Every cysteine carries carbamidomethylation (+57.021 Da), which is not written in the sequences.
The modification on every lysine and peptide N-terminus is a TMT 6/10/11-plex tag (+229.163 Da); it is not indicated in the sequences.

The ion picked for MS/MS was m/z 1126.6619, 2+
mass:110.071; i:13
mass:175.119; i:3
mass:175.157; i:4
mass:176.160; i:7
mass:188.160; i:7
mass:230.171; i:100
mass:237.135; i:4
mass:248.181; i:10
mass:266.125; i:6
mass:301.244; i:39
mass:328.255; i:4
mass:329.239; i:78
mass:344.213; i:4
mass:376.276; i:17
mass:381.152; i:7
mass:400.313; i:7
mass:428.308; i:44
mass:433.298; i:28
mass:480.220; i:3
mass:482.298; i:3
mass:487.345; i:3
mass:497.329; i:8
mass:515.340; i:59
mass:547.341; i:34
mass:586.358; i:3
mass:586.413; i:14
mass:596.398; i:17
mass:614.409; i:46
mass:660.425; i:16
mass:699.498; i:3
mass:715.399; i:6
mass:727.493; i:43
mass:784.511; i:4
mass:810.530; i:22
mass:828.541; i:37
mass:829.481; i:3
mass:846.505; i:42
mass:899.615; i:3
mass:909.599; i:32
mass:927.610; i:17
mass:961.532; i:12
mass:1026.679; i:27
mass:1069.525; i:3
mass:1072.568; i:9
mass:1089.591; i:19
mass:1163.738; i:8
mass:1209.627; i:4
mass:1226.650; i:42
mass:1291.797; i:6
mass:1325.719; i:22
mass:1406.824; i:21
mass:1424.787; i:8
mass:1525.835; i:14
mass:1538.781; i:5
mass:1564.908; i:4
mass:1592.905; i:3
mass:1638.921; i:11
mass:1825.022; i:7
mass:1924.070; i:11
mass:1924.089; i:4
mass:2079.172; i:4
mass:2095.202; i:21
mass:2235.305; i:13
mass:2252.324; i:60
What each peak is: 376.276 y1 +K; 433.298 y2 +G; 547.341 y3 +N; 660.425 y4 +L; 846.505 y5 +W; 961.532 y6 +D; 1089.591 y7 +Q; 1226.650 y8 +H; 1325.719 y9 +V; 1424.787 y10 +V; 1525.835 y11 +T; 1638.921 y12 +L; 1825.022 y14 +SV; 1924.089 y15 +V; 329.239 b1 +V; 428.308 b2 +V; 515.340 b3 +S; 614.409 b4 +V; 727.493 b5 +L; 828.541 b6 +T; 927.610 b7 +V; 1026.679 b8 +V; 1163.738 b9 +H; 1291.797 b10 +Q; 1406.824 b11 +D; 1592.905 b12 +W; 829.481 y5-NH3; 1072.568 y7-NH3; 1209.627 y8-NH3; 497.329 b3-H2O; 596.398 b4-H2O; 810.530 b6-H2O; 909.599 b7-H2O; 301.244 a1; 400.313 a2; 487.345 a3; 586.413 a4; 699.498 a5; 899.615 a7; 1564.908 a12; 2252.324 p; 237.135 int(VH); 266.125 int(HQ); 381.152 int(HQD); 480.220 int(VHQD); 110.071 imm. H; 230.171 cleaved tag
Best candidate: VVSVLTVVHQDWLNGK
Match confidence: very high
Alternative assignments: none in contention
Monoisotopic mass: 2251.3094 Da | Share of listed intensity explained: 90% | Cleavages seen: 15 of 15 | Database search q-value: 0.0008 | Protein match: Immunoglobulin heavy constant gamma 2 (IGHG2, P01859) | Location: 181-196 | Neutral mass: 2251.309 Da | Order not fixed by the main ion series: none

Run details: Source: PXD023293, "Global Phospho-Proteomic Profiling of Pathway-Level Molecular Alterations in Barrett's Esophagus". The sample analysed here came from Homo sapiens. Conditions of this sample: material: esophageal biopsy; multiplexed: Barrett's esophagus, paired adjacent normal and non-Barrett's control biopsies. Proteins were proteolysed with trypsin. The mass spectrometer used for acquisition was Q Exactive HF-X. These are deconvoluted peaks, so an ion of higher charge, the precursor included, can appear at its 1+ m/z.